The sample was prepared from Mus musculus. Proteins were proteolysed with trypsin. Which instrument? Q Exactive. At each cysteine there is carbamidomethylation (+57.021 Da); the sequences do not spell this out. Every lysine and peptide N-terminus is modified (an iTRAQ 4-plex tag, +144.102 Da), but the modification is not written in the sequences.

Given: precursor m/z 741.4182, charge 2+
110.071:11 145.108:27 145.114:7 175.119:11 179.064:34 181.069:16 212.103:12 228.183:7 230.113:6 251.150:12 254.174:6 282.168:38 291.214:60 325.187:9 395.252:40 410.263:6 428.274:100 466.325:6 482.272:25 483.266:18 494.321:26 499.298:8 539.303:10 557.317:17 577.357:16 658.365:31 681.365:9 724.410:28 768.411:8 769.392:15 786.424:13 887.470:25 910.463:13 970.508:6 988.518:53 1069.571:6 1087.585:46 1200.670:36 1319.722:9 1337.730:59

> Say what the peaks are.
428.274	y(2)
291.214	y(1)
988.518	y(7)
1087.585	y(8)
395.252	b(2)
282.168	b(1)
1200.670	y(9)
658.365	y(4)
145.108	tag ion
494.321	b(3)
887.470	y(6)
557.317	y(3)
577.357	b(4)-H2O
769.392	y(5)-NH3
786.424	y(5)
212.103	int TQ-H2O
110.071	imm H
539.303	y(3)-H2O
768.411	y(5)-H2O
410.263	y(2)-H2O
466.325	a(3)
254.174	a(1)
230.113	int TQ
970.508	y(7)-H2O
1069.571	y(8)-H2O

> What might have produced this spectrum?
HLVTTQTEHK, 0.99

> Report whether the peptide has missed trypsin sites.
Zero missed sites.